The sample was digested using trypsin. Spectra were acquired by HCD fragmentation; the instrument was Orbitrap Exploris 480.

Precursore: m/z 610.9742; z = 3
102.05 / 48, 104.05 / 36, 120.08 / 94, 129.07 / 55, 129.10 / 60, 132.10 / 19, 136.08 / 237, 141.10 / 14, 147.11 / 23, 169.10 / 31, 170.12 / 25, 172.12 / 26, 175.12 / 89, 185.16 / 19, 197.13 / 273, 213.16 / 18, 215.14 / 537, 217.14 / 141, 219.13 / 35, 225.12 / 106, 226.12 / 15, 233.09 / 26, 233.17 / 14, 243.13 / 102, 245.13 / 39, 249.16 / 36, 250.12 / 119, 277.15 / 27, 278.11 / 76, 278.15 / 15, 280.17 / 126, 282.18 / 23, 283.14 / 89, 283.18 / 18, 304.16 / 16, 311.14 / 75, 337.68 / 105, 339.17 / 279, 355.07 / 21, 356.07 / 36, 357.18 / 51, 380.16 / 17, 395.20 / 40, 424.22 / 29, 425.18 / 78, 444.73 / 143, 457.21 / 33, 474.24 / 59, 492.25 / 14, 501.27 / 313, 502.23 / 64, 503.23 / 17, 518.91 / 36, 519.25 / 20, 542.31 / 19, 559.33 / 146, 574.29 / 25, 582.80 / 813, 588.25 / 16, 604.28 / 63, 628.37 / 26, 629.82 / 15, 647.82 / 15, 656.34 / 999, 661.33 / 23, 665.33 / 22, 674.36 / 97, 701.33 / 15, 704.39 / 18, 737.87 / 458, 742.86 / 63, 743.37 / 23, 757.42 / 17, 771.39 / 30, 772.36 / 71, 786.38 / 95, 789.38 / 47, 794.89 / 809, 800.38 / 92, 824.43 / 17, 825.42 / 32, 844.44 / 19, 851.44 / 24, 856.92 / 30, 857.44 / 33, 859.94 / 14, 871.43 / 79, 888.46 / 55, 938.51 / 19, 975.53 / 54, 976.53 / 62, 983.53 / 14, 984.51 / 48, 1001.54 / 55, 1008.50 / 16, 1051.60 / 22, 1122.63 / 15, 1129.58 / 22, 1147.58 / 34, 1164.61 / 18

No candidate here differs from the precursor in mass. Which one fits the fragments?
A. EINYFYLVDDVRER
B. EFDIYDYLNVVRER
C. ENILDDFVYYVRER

Answer: A, EINYFYLVDDVRER. Matched b and y ions stand at 20 for A, 5 for B and 8 for C.

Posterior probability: 99%
Annotated peaks: a1 at 102.05, imm. F at 120.08, imm. Y at 136.08, y1 at 175.12, internal LV-CO at 185.16, internal LV at 213.16, a2 at 215.14, b2-H2O at 225.12, b2 at 243.13, internal YL-CO at 249.16, internal NY-CO at 250.12, internal YL at 277.15, internal NY at 278.11, y4²⁺ at 280.17, internal YF-CO at 283.14, y2 at 304.16, internal YF at 311.14, y5²⁺ at 337.68, b3-H2O at 339.17, b3 at 357.18, y6²⁺ at 395.20, internal FYL at 424.22, internal NYF at 425.18, y7²⁺ at 444.73, y11³⁺ at 492.25, y8²⁺ at 501.27, b4-H2O at 502.23, y4-NH3 at 542.31, y4 at 559.33, y9-NH3²⁺ at 574.29, y9²⁺ at 582.80, internal NYFY at 588.25, y10-NH3²⁺ at 647.82, y10²⁺ at 656.34, y5 at 674.36, y11²⁺ at 737.87, y6-NH3 at 772.36, y12-NH3²⁺ at 786.38, y6 at 789.38, y12²⁺ at 794.89, y13²⁺ at 851.44, y7-NH3 at 871.43, y7 at 888.46, y8-H2O at 983.53, y8-NH3 at 984.51, y8 at 1001.54, y9-NH3 at 1147.58, y9 at 1164.61